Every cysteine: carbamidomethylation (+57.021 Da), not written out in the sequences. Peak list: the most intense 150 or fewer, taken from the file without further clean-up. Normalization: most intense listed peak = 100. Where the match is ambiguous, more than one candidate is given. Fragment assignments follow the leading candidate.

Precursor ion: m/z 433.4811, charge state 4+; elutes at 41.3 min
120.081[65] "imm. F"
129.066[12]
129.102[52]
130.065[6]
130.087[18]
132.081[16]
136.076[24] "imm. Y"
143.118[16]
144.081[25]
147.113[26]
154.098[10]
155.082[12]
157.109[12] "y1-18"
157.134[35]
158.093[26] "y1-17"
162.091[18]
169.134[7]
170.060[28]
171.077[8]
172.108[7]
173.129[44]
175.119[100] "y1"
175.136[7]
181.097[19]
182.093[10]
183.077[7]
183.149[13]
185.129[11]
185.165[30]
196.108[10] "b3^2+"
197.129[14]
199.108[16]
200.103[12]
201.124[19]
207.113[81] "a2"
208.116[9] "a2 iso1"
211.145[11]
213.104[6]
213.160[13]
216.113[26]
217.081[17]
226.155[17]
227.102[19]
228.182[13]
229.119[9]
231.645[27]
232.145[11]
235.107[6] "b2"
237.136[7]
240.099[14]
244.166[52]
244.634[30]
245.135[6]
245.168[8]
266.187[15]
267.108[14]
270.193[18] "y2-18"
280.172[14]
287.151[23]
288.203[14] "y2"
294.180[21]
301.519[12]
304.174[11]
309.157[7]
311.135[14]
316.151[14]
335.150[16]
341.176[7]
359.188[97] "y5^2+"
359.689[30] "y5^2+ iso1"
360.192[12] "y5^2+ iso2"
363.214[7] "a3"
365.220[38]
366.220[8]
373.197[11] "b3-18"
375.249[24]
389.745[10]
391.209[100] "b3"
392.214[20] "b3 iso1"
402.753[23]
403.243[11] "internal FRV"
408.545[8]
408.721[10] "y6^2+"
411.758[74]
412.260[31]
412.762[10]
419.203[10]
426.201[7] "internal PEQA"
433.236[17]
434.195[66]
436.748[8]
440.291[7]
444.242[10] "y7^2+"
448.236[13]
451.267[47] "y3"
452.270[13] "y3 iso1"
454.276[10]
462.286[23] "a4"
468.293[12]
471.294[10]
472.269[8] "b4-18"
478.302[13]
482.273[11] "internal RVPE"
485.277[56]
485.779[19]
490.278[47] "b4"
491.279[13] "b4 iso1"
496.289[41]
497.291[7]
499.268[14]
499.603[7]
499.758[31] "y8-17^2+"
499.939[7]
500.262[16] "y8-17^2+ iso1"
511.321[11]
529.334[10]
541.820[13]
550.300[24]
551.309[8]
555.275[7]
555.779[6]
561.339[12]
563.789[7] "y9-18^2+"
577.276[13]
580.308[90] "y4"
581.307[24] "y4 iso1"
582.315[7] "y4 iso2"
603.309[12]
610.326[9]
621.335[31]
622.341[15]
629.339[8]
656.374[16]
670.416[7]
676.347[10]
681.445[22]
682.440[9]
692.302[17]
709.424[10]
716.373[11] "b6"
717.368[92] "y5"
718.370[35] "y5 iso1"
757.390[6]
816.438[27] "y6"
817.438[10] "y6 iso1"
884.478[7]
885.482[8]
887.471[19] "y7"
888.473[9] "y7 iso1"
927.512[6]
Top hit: SFRVPEQAVHEYLR - near certain
Modifications: none | Calculated mass: 1729.8900 Da | Precursor error: +3.1 ppm | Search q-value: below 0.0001 | From protein: Helix-turn-helix domain-containing protein (OGH68_20745, A0ABY6IBR2) | Location: 48-61

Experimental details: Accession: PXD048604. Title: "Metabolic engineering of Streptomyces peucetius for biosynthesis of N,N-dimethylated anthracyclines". Species: Streptomyces peucetius subsp. caesius. Protease used: trypsin. MS/MS on Q Exactive HF, fragmentation by HCD.